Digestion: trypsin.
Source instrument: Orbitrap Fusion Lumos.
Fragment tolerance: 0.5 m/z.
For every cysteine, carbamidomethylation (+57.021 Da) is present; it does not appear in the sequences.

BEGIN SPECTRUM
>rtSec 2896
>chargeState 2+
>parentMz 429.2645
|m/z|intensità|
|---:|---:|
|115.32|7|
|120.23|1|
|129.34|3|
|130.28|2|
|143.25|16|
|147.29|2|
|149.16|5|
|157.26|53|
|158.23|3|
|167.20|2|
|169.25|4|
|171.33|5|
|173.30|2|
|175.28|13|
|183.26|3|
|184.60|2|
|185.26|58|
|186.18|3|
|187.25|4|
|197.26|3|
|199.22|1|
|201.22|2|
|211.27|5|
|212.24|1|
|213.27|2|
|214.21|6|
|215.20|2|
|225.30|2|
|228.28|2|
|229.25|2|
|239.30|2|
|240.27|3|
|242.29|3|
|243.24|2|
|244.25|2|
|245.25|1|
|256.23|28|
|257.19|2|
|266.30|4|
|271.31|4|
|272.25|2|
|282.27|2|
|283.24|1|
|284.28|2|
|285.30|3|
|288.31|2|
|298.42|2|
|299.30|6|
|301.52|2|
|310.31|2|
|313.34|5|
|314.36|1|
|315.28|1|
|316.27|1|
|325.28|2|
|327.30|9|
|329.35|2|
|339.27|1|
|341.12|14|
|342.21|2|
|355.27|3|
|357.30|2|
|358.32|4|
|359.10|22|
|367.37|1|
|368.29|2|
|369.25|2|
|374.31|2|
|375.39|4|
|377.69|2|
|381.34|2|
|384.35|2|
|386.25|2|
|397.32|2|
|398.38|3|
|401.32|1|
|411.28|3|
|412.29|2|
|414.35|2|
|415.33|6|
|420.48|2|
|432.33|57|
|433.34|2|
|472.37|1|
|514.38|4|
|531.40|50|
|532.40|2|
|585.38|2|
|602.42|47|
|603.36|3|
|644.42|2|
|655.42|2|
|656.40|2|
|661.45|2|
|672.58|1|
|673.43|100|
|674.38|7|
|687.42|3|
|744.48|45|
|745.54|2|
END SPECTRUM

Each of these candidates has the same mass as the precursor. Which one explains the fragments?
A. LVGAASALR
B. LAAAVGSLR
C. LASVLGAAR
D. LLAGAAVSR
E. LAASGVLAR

Candidate B, LAAAVGSLR. Matched b and y ions stand at 7 for A, 13 for B, 8 for C, 6 for D and 9 for E.

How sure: secure
Marked peaks: 157.26 -> a2 | 167.20 -> b2-H2O | 175.28 -> y1 | 185.26 -> b2 | 256.23 -> b3 | 288.31 -> y2 | 299.30 -> a4 | 327.30 -> b4 | 358.32 -> y3-NH3 | 375.39 -> y3 | 398.38 -> a5 | 415.33 -> y4-NH3 | 432.33 -> y4 | 433.34 -> y4 13C | 514.38 -> y5-NH3 | 531.40 -> y5 | 532.40 -> y5 13C | 602.42 -> y6 | 603.36 -> y6 13C | 673.43 -> y7 | 674.38 -> y7 13C | 744.48 -> y8 | 745.54 -> y8 13C